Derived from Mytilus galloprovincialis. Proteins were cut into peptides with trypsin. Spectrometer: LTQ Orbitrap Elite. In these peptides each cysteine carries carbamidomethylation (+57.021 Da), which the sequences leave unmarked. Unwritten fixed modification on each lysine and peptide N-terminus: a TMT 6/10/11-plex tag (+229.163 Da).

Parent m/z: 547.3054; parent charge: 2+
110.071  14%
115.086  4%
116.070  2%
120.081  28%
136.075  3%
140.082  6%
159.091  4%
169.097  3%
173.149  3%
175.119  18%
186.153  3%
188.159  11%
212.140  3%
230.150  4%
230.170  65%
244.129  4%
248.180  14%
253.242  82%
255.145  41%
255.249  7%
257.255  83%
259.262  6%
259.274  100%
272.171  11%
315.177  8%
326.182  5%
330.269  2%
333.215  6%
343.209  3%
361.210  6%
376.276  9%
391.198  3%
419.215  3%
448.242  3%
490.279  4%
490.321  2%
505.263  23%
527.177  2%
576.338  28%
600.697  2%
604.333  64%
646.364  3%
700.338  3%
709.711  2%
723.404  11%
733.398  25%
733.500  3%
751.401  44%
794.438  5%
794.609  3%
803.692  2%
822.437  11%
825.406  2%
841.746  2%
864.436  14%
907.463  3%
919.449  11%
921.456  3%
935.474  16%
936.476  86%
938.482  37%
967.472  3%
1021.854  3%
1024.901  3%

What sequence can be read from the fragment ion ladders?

In neutral form, the 2+ precursor at m/z 547.3054 has a mass of 1092.596 Da.

Stepping through the y ions from the C-terminus, beginning from water plus a proton (19.018):
y1 175.119: +156.101 = R
y2 272.171: +97.052 = P
y3 343.209: +71.038 = A
y4 490.279: +147.070 = F
y? 646.364: +156.085 = a gap consistent with R, or G + V
y? 733.398: +87.034 = S
From the final y ion to the full peptide (MH+): 360.21 = M with the terminal +229.16

The b ladder begins at 1.007 (a proton) and is read from the N-terminus:
b1 361.210: +360.203 = M with the terminal +229.16
b2 448.242: +87.032 = S
b3 505.263: +57.021 = G
b4 604.333: +99.070 = V
b5 751.401: +147.068 = F
b6 822.437: +71.036 = A
Subtract the last b ion from the whole peptide (MH+, less water): 253.16 = a gap consistent with P + R

The assignment is MSGVFAPR, and calculation gives its mass as 1092.595 Da.

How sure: near certain
Labelled peaks:
mz,ion
120.081,Imm-F
175.119,y1
230.170,intact tag
244.129,int SGV
255.145,y2-17
272.171,y2
315.177,y6-17(2+)
326.182,y3-17
333.215,a1
343.209,y3
361.210,b1
391.198,int SGVF
448.242,b2
490.279,y4
505.263,b3
576.338,a4
604.333,b4
646.364,y6
723.404,a5
733.398,y7
751.401,b5
794.438,a6
822.437,b6